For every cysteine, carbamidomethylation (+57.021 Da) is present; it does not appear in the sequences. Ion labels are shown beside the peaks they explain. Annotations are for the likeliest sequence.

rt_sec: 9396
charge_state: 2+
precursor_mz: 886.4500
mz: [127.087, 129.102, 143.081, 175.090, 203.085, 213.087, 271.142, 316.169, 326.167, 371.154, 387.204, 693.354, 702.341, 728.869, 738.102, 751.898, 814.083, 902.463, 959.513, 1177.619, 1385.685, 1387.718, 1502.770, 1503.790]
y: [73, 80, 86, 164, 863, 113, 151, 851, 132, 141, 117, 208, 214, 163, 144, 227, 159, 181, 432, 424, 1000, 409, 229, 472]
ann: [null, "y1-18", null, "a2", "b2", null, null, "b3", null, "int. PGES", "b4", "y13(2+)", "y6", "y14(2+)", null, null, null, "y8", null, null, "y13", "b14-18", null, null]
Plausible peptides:
* AMLAPGESITVTSFYGK, 0.90
PTMs: none; Molecular formula: C80H126N18O25S; Monoisotopic mass: 1770.8862 Da; Cleavages seen: 5 of 16; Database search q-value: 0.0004; Protein match: Uncharacterized protein (THAPSDRAFT_22483, B8C0M3)

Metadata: Sample details: organism: Thalassiosira pseudonana; strain: CCMP1335; material: whole cells; treatment: zinc added (no cobalt); time: log phase; medium: EDTA-buffered trace metal seawater medium. The protease here was trypsin. Note that the instrument was Q Exactive.